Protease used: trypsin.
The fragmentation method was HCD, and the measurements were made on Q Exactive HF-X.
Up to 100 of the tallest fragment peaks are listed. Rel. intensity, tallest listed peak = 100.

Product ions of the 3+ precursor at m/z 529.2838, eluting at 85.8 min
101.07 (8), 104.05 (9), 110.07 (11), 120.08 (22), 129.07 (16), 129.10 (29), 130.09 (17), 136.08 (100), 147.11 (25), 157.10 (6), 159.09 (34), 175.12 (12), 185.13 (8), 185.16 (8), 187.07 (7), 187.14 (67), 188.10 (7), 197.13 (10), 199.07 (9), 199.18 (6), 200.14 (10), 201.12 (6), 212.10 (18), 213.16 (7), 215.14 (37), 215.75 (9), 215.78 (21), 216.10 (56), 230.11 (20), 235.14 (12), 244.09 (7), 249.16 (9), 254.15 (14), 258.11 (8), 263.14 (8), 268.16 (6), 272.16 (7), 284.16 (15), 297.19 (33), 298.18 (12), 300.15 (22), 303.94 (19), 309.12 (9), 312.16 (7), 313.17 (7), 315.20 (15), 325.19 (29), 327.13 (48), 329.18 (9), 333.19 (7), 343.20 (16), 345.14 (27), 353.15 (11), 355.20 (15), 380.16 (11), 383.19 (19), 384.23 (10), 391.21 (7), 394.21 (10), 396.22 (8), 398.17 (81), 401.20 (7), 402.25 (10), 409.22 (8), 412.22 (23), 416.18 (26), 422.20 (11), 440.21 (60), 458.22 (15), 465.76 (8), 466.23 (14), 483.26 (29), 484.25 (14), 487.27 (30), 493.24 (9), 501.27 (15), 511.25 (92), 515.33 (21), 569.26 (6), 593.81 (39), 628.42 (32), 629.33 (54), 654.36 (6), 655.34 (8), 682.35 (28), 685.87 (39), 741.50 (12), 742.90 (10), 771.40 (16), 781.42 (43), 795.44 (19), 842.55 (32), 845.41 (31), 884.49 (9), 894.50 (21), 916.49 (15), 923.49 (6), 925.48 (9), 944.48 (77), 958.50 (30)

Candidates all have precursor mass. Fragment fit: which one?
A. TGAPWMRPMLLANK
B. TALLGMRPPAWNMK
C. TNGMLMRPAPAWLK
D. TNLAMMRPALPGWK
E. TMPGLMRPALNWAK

Candidate D. Matched b and y ions per candidate: 3 for A, 3 for B, 5 for C, 9 for D and 3 for E.

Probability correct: 99%
Explained peaks: 147.11 = y1, 333.19 = y2, 487.27 = y4, 593.81 = y10(2+), 629.33 = y11(2+), 685.87 = y12(2+), 742.90 = y13(2+), 216.10 = b2, 329.18 = b3, 129.10 = y1-H2O, 130.09 = y1-NH3, 654.36 = y6-NH3, 199.07 = b2-NH3, 312.16 = b3-NH3, 383.19 = b4-NH3, 188.10 = a2, 104.05 = imm. M, 159.09 = imm. W